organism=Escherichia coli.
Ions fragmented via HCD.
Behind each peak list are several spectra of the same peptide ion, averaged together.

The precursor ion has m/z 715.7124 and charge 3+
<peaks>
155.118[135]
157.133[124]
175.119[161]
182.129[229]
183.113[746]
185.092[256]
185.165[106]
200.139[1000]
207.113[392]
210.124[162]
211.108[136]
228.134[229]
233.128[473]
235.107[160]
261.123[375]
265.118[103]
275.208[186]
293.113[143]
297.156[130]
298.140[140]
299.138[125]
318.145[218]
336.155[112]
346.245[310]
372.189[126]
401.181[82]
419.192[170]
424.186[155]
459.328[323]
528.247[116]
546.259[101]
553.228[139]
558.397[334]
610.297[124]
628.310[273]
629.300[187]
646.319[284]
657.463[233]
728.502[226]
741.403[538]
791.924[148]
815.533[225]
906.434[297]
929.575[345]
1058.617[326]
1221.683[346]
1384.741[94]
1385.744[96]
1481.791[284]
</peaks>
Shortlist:
- QVSFTTPYYENSAVVIAKK - 99%
Elemental formula: C99H153N23O30
Calculated monoisotopic mass: 2144.1154 Da
Matched intensity: 76%
Species: Escherichia coli
Interpreted peaks:
<peaks>
155.118[135] unknown
157.133[124] unknown
175.119[161] unknown
182.129[229] unknown
183.113[746] unknown
185.092[256] unknown
185.165[106] unknown
200.139[1000] a2+
207.113[392] int SF-CO
210.124[162] b2-H2O+
211.108[136] b2-NH3+
228.134[229] b2+
233.128[473] int PY-CO
235.107[160] int SF
261.123[375] int PY
265.118[103] int YE-CO
275.208[186] y2+
293.113[143] int YE
297.156[130] b3-H2O+
298.140[140] b3-NH3+
299.138[125] unknown
318.145[218] int SFT-H2O
336.155[112] int SFT
346.245[310] y3+
372.189[126] int NSAV
401.181[82] unknown
419.192[170] unknown
424.186[155] int PYY
459.328[323] y4+
528.247[116] unknown
546.259[101] b5-NH3+
553.228[139] int PYYE
558.397[334] y5+
610.297[124] unknown
628.310[273] unknown
629.300[187] unknown
646.319[284] b6-H2O+
657.463[233] y6+
728.502[226] y7+
741.403[538] y13++
791.924[148] y14++
815.533[225] y8+
906.434[297] b8-H2O+
929.575[345] y9+
1058.617[326] y10+
1221.683[346] y11+
1384.741[94] y12+
1385.744[96] y12+ isotope
1481.791[284] y13+
</peaks>